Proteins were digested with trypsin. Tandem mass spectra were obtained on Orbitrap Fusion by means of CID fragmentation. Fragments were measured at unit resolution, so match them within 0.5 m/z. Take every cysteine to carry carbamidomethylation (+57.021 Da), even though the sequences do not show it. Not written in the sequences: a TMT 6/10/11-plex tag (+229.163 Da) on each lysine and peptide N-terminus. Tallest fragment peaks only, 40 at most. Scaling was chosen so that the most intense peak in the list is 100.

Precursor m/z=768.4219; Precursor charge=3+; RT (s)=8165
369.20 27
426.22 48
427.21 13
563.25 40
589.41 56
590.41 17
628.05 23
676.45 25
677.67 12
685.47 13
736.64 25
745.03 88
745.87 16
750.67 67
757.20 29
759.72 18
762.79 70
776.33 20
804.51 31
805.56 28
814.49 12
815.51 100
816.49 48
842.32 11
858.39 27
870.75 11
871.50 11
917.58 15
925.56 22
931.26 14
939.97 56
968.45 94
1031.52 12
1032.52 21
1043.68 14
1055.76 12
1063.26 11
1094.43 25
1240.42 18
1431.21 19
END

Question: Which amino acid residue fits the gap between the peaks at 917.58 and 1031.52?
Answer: The step is 113.94; asparagine (N) has residue mass 114.04 and matches it.

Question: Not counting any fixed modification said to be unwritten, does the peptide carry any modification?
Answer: No modifications to list.

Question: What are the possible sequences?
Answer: VFLPEPMGTANIQLHGPPR
Match confidence: 0.99

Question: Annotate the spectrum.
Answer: y3 at 369.20, y4 at 426.22, y4 iso1 at 427.21, y5 at 563.25, b3 at 589.41, b3 iso1 at 590.41, b10-18(2+) at 628.05, y6 at 676.45, y14(2+) at 745.03, b12(2+) at 750.67, precursor-18(3+) at 762.79, y7 at 804.51, b13(2+) at 814.49, b5 at 815.51, b5 iso1 at 816.49, y16(2+) at 858.39, y8 at 917.58, b15(2+) at 939.97, b16(2+) at 968.45, y9 at 1031.52, b7 at 1043.68